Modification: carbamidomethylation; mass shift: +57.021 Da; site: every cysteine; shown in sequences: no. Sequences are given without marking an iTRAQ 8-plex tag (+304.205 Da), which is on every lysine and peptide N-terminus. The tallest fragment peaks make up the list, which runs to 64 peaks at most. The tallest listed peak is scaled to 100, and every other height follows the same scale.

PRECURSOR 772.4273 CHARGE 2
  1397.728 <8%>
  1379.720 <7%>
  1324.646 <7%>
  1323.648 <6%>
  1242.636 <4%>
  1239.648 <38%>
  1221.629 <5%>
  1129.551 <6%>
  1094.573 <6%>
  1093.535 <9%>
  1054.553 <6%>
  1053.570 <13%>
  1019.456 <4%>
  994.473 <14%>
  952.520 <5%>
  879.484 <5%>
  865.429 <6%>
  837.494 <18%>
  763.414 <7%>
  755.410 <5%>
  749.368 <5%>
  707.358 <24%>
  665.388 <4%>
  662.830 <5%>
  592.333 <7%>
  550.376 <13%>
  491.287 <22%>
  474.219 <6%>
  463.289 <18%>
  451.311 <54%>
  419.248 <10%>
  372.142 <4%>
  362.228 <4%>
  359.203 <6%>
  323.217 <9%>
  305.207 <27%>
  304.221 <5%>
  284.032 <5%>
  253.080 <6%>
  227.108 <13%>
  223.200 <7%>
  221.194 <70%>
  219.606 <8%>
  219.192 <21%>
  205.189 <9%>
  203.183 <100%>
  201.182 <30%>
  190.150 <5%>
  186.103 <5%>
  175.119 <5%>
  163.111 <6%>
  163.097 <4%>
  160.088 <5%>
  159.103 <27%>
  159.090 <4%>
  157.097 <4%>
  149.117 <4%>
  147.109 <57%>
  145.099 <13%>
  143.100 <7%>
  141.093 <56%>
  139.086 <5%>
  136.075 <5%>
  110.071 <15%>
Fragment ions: y1 +K at 451.311, y2 +V at 550.376, y5 +GTE at 837.494, y5²⁺ at 419.248, y6 +D at 952.520, y7 +T at 1053.570, b1 +W at 491.287, b2 +T at 592.333, b3 +D at 707.358, b5 +GT at 865.429, b6 +E at 994.473, b7 +V at 1093.535, a1 at 463.289, precursor-H2O²⁺ at 763.414, imm. W at 159.090, whole tag at 305.207
Candidates: {"WTDGTEVK": "very strong"}
Molecular formula: C55[13C]14H110N16[15N]2O21; Calculated monoisotopic mass: 1542.8503 Da; Error: -6.7 ppm; Intensity explained: 28%; Backbone bonds with an ion: 6 of 7; Measured neutral mass: 1542.840 Da; Order not fixed by the main ion series: G4-T5

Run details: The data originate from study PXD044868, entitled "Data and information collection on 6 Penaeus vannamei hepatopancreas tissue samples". Sample from Penaeus vannamei. Cleavage enzyme: trypsin. MS/MS acquired on Q Exactive HF.